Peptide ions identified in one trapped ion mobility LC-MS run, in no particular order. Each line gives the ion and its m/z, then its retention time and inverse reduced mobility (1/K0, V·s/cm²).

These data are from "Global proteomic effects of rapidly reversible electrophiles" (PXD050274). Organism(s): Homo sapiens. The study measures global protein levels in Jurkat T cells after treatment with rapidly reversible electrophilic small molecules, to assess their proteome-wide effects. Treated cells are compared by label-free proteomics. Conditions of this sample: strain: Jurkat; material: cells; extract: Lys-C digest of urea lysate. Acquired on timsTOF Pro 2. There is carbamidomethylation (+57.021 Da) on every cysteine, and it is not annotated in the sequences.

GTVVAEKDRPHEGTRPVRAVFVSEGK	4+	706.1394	19.6	0.981
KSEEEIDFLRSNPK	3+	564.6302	25.2	0.878
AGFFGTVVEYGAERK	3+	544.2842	34.1	0.825
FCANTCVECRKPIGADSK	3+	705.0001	20.0	0.905
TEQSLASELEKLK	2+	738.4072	32.9	1.075
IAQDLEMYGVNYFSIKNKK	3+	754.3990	34.5	0.963
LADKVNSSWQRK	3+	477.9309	17.6	0.783
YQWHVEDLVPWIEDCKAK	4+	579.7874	42.0	0.878
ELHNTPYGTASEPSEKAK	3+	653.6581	17.1	0.912
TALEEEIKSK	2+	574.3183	20.5	0.920
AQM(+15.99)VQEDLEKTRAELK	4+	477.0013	24.6	0.748
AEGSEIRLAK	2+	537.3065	18.8	0.887
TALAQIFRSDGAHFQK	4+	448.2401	30.5	0.795
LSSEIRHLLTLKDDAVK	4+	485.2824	31.1	0.822
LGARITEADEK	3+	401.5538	17.8	0.721
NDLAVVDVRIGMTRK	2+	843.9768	29.7	1.118
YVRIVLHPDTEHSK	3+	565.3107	20.7	0.871
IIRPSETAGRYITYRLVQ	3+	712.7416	30.6	1.004
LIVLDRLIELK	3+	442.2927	41.6	0.780
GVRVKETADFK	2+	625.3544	17.2	0.907
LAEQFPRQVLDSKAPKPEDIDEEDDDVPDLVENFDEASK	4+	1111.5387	38.6	1.007